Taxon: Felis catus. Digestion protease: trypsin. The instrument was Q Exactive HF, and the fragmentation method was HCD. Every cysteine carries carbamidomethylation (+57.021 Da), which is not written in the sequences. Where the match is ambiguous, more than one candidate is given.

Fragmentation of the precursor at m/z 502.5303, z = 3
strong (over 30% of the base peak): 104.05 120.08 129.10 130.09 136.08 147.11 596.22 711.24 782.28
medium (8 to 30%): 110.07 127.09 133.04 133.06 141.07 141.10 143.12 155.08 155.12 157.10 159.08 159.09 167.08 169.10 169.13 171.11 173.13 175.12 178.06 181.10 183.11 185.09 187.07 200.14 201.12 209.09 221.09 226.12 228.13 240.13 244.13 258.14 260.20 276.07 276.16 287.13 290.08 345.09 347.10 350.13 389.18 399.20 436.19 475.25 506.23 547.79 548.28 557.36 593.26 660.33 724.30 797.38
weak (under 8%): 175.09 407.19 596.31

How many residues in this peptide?
The peptide is 12 residues long.

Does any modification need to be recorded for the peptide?
No.

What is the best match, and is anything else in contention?
DKYGEMADCCEK, 99%

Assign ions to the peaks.
y1-H2O (129.10) | y1 (147.11) | Imm-M (104.05) | y5 (711.24) | y4 (596.22) | Imm-Y (136.08) | y6 (782.28) | y1-NH3 (130.09) | y3 (436.19) | b5 (593.26) | b2-H2O (226.12) | Imm-C(cam) (133.04) | internal YGE (350.13) | y2-H2O (258.14) | b2 (244.13) | y2 (276.16) | b3-H2O (389.18) | b6 (724.30) | internal ADC (347.10) | b3 (407.19)

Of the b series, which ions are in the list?
b2, b3, b5 and b6.

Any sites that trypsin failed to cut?
1 skipped, after K2.

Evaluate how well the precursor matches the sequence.
The m/z should be 502.5284 in theory, so the error is +3.9 ppm.